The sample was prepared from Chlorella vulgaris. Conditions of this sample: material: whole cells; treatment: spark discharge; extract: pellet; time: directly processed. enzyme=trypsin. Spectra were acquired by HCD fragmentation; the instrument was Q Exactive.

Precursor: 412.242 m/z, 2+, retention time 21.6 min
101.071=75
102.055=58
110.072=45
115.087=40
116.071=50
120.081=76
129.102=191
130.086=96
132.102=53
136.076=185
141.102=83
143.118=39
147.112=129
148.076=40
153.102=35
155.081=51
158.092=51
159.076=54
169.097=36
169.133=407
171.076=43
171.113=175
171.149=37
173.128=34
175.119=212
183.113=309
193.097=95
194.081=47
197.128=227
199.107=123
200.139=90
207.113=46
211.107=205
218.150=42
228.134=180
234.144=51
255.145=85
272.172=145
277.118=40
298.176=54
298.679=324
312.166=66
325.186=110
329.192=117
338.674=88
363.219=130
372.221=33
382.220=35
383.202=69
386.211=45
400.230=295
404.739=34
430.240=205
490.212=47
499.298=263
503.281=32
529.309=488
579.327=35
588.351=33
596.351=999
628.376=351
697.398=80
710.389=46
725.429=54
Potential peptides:
  LNPVQPR: near certain
Monoisotopic mass: 822.4712 Da
Share of listed intensity explained: 40%
Source protein: Phosphoglycerate kinase (D9Q98_003661, A0A9D4TT17)
Location: 141-147
Organism: Chlorella vulgaris
Precursor neutral mass: 822.469 Da
Matched peaks:
| m/z | ion |
|---|---|
| 101.071 | Q immonium |
| 158.092 | y1-NH3 |
| 175.119 | y1 |
| 200.139 | a2 |
| 211.107 | b2-NH3 |
| 228.134 | b2 |
| 255.145 | y2-NH3 |
| 272.172 | y2 |
| 298.679 | y5^2 |
| 325.186 | b3 |
| 382.220 | y3-H2O |
| 383.202 | y3-NH3 |
| 400.230 | y3 |
| 499.298 | y4 |
| 579.327 | y5-NH3 |
| 596.351 | y5 |
| 710.389 | y6 |